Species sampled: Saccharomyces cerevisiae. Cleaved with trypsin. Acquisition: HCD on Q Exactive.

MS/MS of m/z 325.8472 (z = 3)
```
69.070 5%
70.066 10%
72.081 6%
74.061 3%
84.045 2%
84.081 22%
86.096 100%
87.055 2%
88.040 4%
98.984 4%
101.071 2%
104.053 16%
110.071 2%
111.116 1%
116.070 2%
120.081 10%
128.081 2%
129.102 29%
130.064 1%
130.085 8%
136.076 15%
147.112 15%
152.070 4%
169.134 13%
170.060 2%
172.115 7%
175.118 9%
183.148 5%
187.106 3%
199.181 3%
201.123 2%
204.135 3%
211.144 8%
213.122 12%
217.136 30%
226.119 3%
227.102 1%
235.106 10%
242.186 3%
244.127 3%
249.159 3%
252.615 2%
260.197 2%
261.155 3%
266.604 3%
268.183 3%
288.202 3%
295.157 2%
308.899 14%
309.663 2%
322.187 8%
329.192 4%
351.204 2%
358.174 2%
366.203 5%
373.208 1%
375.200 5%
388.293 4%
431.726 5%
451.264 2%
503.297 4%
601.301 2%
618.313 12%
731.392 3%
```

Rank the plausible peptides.
1. IMIDKNNK [0.99]

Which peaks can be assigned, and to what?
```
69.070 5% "unassigned"
70.066 10% "unassigned"
72.081 6% "unassigned"
74.061 3% "y(1)^2"
84.045 2% "unassigned"
84.081 22% "imm K-17"
86.096 100% "imm L/I"
87.055 2% "imm N"
88.040 4% "imm D"
98.984 4% "unassigned"
101.071 2% "unassigned"
104.053 16% "imm M"
110.071 2% "unassigned"
111.116 1% "unassigned"
116.070 2% "unassigned"
120.081 10% "unassigned"
128.081 2% "unassigned"
129.102 29% "y(1)-18"
130.064 1% "unassigned"
130.085 8% "y(1)-17"
136.076 15% "unassigned"
147.112 15% "y(1)"
152.070 4% "unassigned"
169.134 13% "unassigned"
170.060 2% "unassigned"
172.115 7% "unassigned"
175.118 9% "unassigned"
183.148 5% "unassigned"
187.106 3% "unassigned"
199.181 3% "unassigned"
201.123 2% "unassigned"
204.135 3% "unassigned"
211.144 8% "unassigned"
213.122 12% "unassigned"
217.136 30% "a(2)"
226.119 3% "unassigned"
227.102 1% "unassigned"
235.106 10% "unassigned"
242.186 3% "unassigned"
244.127 3% "y(2)-17"
249.159 3% "unassigned"
252.615 2% "unassigned"
260.197 2% "unassigned"
261.155 3% "y(2)"
266.604 3% "unassigned"
268.183 3% "unassigned"
288.202 3% "unassigned"
295.157 2% "unassigned"
308.899 14% "unassigned"
309.663 2% "y(5)^2"
322.187 8% "unassigned"
329.192 4% "unassigned"
351.204 2% "unassigned"
358.174 2% "y(3)-17"
366.203 5% "y(6)^2"
373.208 1% "unassigned"
375.200 5% "y(3)"
388.293 4% "unassigned"
431.726 5% "y(7)^2"
451.264 2% "unassigned"
503.297 4% "y(4)"
601.301 2% "y(5)-17"
618.313 12% "y(5)"
731.392 3% "y(6)"
```